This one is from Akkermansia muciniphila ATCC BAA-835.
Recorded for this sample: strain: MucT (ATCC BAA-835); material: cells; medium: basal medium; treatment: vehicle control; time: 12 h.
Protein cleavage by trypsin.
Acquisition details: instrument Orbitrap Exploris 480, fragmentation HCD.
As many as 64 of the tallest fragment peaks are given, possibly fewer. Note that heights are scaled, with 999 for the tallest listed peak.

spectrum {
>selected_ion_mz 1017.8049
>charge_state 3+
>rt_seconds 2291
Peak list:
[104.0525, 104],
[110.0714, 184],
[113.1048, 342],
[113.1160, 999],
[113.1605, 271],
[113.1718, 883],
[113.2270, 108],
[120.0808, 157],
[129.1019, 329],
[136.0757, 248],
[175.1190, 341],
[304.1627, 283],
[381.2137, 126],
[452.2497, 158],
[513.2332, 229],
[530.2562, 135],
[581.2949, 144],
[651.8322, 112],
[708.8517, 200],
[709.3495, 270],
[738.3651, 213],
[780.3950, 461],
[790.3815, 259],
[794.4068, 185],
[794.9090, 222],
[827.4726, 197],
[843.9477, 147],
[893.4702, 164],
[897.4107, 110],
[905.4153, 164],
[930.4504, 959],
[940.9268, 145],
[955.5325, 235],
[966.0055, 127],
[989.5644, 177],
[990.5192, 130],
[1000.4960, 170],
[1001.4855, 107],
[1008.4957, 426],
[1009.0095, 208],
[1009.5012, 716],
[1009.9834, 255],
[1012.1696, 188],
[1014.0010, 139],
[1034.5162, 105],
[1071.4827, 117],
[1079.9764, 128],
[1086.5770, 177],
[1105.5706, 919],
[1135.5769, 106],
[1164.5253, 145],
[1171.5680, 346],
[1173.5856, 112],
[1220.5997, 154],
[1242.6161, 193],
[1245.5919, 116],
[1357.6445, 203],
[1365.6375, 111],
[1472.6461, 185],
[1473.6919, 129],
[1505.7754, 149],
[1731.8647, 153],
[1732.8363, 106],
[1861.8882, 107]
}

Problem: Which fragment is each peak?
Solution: 780.3950 y7; 1008.4957 y9; 1171.5680 y10; 129.1019 y1-H2O; 709.3495 y6; 790.3815 b13++; 136.0757 Imm-Y; 955.5325 b8; 1357.6445 y12; 708.8517 b12++; 827.4726 b7; 1242.6161 y11; 1472.6461 y13; 110.0714 Imm-H; 1086.5770 b9; 893.4702 y8; 905.4153 b15++; 452.2497 y4; 120.0808 Imm-F; 940.9268 b16++; 581.2949 y5; 1079.9764 b18++; 381.2137 y3; 651.8322 b11++; 104.0525 Imm-M

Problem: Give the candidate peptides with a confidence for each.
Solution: KLHATLYQMTDNYDDAYDIAQEAFSK
Estimated probability: 0.99

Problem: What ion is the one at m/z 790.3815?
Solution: The peak at m/z 790.3815 is b13++: the first 13 residues (KLHATLYQMTDNY), charge 2+.

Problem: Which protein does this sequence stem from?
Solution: RNA polymerase, sigma-24 subunit, ECF subfamily (Amuc_0459, B2UNI5), residues 37 to 62.

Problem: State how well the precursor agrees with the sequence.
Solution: m/z calculated: 1017.8062. Resulting error: -1.3 ppm.

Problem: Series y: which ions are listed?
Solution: y3, y4, y5, y6, y7, y8, y9, y10, y11, y12 and y13.